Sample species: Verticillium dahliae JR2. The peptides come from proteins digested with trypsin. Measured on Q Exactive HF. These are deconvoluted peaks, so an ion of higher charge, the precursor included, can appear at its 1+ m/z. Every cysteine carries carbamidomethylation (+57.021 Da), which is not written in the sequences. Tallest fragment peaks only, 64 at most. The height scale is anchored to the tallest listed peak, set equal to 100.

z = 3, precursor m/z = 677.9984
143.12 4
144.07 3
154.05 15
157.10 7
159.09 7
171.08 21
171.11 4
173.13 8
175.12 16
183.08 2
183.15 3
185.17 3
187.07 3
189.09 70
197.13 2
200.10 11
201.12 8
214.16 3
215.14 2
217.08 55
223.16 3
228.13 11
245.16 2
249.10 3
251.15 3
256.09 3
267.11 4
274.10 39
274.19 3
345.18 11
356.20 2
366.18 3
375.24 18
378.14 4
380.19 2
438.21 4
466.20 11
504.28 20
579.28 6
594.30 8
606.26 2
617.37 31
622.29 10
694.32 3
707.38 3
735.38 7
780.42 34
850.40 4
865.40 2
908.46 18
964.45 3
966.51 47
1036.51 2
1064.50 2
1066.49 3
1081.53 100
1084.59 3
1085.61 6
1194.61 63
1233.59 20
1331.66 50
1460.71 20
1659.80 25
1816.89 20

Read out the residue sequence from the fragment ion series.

A neutral mass of 2030.973 Da follows from the precursor at m/z 677.9984 with charge 3+.

Take water plus a proton (19.018) as the start and read the y series from the C-terminus:
y1 175.12: +156.10 = R
y2 274.19: +99.07 = V
y3 375.24: +101.05 = T
y4 504.28: +129.04 = E
y5 617.37: +113.09 = L/I
y6 780.42: +163.05 = Y
y7 966.51: +186.09 = W
y8 1081.53: +115.02 = D
y9 1194.61: +113.08 = L/I
y10 1331.66: +137.05 = H
y11 1460.71: +129.05 = E
y13 1659.80: +199.09 = a gap, perhaps A + Q
Subtracting the last y ion from MH+: 372.18 = a gap, left open

The b ladder begins at 1.007 (a proton) and is read from the N-terminus:
b2 217.08: +216.07 = a gap, perhaps D + T, or E + S
b3 274.10: +57.02 = G
b? 1066.49: +792.39 = a gap, left open

Across the two ladders, b 274.10 to the complement of y 1659.80: 99.09 = V

That gives (216.07 Da)GV(199.09 Da)EHLDWYLETVR; these steps do not settle the rest. I and L are not distinguished.

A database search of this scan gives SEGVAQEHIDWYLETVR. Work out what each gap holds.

216.07 Da is SE, whose residues add up to 216.075.
199.09 Da is AQ, whose residues add up to 199.096.
Total: 2030.970 Da calculated, 2030.973 Da from the precursor.

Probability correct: 0.99
Peak labels:
- internal VA-CO, 143.12
- internal GV, 157.10
- immonium W, 159.09
- internal VA, 171.11
- internal TV-CO, 173.13
- y(1)+, 175.12
- internal EG, 187.07
- a(2)+, 189.09
- internal AQ, 200.10
- internal TV, 201.12
- b(2)+, 217.08
- internal HI-CO, 223.16
- internal GVA, 228.13
- internal EH-H2O, 249.10
- internal HI, 251.15
- b(3)-H2O+, 256.09
- internal EH, 267.11
- b(3)+, 274.10
- y(2)+, 274.19
- internal GVAQ, 356.20
- internal HID, 366.18
- y(3)+, 375.24
- internal EHI, 380.19
- y(4)+, 504.28
- y(5)+, 617.37
- y(6)+, 780.42
- y(15)++, 908.46
- y(16)-NH3++, 964.45
- y(7)+, 966.51
- y(8)-NH3+, 1064.50
- b(10)+, 1066.49
- y(8)+, 1081.53
- y(9)+, 1194.61
- y(10)+, 1331.66
- y(11)+, 1460.71
- y(13)+, 1659.80